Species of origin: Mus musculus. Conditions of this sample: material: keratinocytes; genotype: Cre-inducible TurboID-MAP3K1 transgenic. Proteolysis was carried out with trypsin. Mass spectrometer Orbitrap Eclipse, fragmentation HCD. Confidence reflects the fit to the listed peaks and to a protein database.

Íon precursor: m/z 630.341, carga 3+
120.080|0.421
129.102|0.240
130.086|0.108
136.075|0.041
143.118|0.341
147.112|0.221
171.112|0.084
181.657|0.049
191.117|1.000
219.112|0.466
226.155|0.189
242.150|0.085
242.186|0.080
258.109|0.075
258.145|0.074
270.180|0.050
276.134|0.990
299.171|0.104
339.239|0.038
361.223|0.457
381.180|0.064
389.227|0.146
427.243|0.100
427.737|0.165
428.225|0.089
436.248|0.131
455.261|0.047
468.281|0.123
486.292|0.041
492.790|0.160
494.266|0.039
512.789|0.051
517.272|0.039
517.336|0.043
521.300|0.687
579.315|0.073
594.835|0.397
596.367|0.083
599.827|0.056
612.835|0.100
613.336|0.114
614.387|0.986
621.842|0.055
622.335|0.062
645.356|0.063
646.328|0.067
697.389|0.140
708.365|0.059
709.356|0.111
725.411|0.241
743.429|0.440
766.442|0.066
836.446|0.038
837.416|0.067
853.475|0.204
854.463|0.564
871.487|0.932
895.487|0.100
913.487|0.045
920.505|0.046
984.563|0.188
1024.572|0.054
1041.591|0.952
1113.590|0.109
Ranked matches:
  (+57.02)-VLQGLEIELQSQLSM(+15.99)K (confidence 40%)
Explained peaks: 129.102 (a1), 130.086 (y1-NH3), 147.112 (y1), 242.186 (a2), 270.180 (b2), 381.180 (y3), 455.261 (b4), 494.266 (y4), 645.356 (y6-CH4SO), 697.389 (b6), 709.356 (y6), 837.416 (y7)